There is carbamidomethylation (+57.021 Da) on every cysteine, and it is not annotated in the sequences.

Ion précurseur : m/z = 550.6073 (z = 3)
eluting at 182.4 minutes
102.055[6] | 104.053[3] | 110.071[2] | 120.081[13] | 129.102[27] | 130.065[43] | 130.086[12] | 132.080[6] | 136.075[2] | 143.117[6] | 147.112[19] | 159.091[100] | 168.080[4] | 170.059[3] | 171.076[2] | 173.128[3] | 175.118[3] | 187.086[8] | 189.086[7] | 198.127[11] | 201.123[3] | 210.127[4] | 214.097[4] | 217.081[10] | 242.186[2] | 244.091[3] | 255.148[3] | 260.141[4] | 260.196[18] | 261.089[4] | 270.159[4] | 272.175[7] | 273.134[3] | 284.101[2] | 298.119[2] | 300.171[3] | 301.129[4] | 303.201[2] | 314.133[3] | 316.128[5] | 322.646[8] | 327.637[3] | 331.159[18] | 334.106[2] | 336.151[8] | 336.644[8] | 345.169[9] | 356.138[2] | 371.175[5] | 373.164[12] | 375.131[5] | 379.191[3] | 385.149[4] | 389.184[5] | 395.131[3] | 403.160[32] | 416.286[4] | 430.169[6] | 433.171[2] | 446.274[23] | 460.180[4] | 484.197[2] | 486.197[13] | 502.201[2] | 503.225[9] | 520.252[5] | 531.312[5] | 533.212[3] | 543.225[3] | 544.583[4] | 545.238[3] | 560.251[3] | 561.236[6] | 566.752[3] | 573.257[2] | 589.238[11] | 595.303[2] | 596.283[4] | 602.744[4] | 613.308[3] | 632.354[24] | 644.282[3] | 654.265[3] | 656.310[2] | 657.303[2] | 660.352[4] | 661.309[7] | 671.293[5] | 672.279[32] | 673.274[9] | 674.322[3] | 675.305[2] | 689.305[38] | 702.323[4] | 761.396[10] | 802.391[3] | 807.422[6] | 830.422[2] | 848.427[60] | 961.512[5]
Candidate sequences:
1. KMENWLSEWWLK, probability 0.99
Elemental formula: C79H112N18O19S | Precursor error: -4.3 ppm | Matched intensity: 68% | Order not shown by the fragments: K1-M2
Fragment ions: imm(E) = 102.055, imm(M) = 104.053, y1-H2O = 129.102, y1-NH3 = 130.086, y1 = 147.112, imm(W) = 159.091, LS-CO internal = 173.128, SE-CO internal = 189.086, LS internal = 201.123, SE internal = 217.081, y2-H2O = 242.186, EN internal = 244.091, b2 = 260.141, y2 = 260.196, ME internal = 261.089, WL-CO internal = 272.175, NW-CO internal = 273.134, EW-H2O internal = 298.119, WL internal = 300.171, NW internal = 301.129, EW internal = 316.128, b5-H2O++ = 336.151, b5-NH3++ = 336.644, WW-CO internal = 345.169, b3-H2O = 371.175, WW internal = 373.164, MEN internal = 375.131, SEW-H2O internal = 385.149, b3 = 389.184, SEW internal = 403.160, ENW internal = 430.169, y3 = 446.274, b4-NH3 = 486.197, b4 = 503.225, SEWW internal = 589.238, y4 = 632.354, a5 = 661.309, b5-H2O = 671.293, b5-NH3 = 672.279, b5 = 689.305, y5 = 761.396, b6 = 802.391, y6-H2O = 830.422, y6 = 848.427, y7 = 961.512

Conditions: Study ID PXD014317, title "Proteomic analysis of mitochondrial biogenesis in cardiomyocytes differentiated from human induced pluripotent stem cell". The study covers Homo sapiens and Mus musculus. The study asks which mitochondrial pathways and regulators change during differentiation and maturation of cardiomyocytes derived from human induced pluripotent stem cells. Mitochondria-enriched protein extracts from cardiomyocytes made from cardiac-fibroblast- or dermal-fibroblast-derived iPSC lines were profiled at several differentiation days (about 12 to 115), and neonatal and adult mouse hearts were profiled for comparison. The sample: material: heart; time: adult (90 days); extract: mitochondria-enriched protein extract. The digesting enzyme was trypsin. Recorded on Q Exactive.